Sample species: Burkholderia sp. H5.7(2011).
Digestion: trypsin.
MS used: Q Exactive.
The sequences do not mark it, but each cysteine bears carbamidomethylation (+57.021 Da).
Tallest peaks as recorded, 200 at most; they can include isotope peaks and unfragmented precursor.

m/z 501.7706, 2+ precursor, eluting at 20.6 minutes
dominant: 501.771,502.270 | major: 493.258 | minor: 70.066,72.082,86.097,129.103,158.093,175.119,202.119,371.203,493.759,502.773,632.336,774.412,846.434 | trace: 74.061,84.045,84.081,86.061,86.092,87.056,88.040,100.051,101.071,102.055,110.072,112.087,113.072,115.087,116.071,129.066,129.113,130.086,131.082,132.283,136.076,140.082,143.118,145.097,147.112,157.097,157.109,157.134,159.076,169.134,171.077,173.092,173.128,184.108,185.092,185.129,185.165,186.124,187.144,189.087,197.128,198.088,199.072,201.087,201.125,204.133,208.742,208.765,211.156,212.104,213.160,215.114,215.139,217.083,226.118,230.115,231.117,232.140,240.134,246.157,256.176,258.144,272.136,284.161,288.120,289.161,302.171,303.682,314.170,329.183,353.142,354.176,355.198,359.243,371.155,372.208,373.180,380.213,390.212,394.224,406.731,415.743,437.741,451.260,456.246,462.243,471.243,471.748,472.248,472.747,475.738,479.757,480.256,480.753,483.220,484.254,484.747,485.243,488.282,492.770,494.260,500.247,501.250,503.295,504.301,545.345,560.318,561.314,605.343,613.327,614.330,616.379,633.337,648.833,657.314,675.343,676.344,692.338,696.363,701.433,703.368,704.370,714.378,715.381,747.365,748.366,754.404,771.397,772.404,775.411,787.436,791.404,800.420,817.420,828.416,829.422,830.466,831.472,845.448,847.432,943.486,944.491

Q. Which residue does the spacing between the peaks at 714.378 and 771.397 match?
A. Observed 57.019, residue mass 57.021, matched to glycine (G).

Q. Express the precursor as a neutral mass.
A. The expression (m/z − 1.00728) × 2 evaluates to 1001.527 Da.

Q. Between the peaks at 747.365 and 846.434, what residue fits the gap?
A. The difference is 99.069, which corresponds to valine (V), residue mass 99.068.

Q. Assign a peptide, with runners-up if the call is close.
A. RVDELTGGR
Estimated probability: 0.99

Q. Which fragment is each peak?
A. 501.77 (precursor^2) | 502.27 (precursor^2 iso1) | 493.26 (precursor-17^2) | 502.77 (precursor^2 iso2) | 493.76 (precursor-17^2 iso1) | 175.12 (y1) | 86.10 (immonium L/I) | 371.20 (b3) | 158.09 (y1-17) | 632.34 (y6) | 72.08 (immonium V) | 846.43 (y8) | 112.09 (immonium R-17) | 747.37 (y7) | 633.34 (y6 iso1) | 492.77 (precursor-18^2) | 272.14 (y3-17) | 131.08 (TG-28 internal) | 494.26 (precursor-17^2 iso2) | 157.11 (y1-18) | 828.42 (b8) | 613.33 (b5) | 847.43 (y8 iso1) | 74.06 (immonium T) | 714.38 (b6) | 614.33 (b5 iso1) | 771.40 (b7) | 187.14 (LT-28 internal) | 84.05 (immonium E-18) | 215.11 (y2-17) | 829.42 (b8 iso1) | 372.21 (b3 iso1) | 102.06 (immonium E) | 354.18 (b3-17) | 215.14 (LT internal) | 772.40 (b7 iso1) | 289.16 (y3) | 696.36 (b6-18) | 232.14 (y2) | 256.18 (b2) | 748.37 (y7 iso1) | 800.42 (a8) | 483.22 (b4-17) | 373.18 (y4-17) | 159.08 (TG internal) | 390.21 (y4) | 715.38 (b6 iso1) | 329.18 (LTGG internal) | 197.13 (LT-18 internal) | 129.11 (a1) | 88.04 (immonium D)

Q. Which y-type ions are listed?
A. y1, y2, y3, y4, y6, y7 and y8.

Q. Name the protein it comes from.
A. NADPH:quinone oxidoreductase (C5615_10695, A0A2S8IWA0, Burkholderia cepacia), residues 199 to 207; the same sequence is also encoded elsewhere (other genes: 17).

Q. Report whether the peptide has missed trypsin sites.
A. Missed cleavages: 1; C-terminal to R1.